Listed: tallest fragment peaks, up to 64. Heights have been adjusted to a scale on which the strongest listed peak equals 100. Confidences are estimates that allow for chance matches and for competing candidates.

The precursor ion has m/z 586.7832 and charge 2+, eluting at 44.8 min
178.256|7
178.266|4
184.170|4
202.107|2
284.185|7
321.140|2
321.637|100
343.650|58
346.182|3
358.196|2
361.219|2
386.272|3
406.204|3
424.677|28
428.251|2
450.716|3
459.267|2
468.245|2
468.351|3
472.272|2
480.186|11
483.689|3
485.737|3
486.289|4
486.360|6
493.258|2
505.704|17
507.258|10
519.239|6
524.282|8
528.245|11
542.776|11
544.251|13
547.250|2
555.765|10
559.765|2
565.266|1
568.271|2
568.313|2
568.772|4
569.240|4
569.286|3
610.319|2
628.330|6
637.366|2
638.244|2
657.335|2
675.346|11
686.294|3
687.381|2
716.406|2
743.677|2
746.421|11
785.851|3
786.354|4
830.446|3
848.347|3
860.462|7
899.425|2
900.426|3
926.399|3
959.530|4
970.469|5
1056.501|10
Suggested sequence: TTADM(ox)IYSRV
ID confidence: very likely
PTMs: oxidation on M5
Elemental formula: C49H81N13O18S
Explained intensity: 11%
Bonds covered: 6 of 9
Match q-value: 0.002
Taxon: Homo sapiens
Measured neutral mass: 1171.552 Da
Order not fixed by the main ion series: D4-M5, S8-R9
Peaks accounted for: y3 (361.219), y8 2+ (485.737), y4-NH3 (507.258), b9-H2O 2+ (519.239), y4 (524.282), b9 2+ (528.245), y5 (637.366), y7 (899.425), y8 (970.469)

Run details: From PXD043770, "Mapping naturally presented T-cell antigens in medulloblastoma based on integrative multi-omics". organism=Homo sapiens. Recorded for this sample: material: brain tumor tissue; clinical group: medulloblastoma; extract: HLA class I immunoprecipitation (W6/32). Peptides analyzed as is, no protease digest. Spectra were acquired by CID fragmentation; the instrument was Orbitrap Fusion Lumos.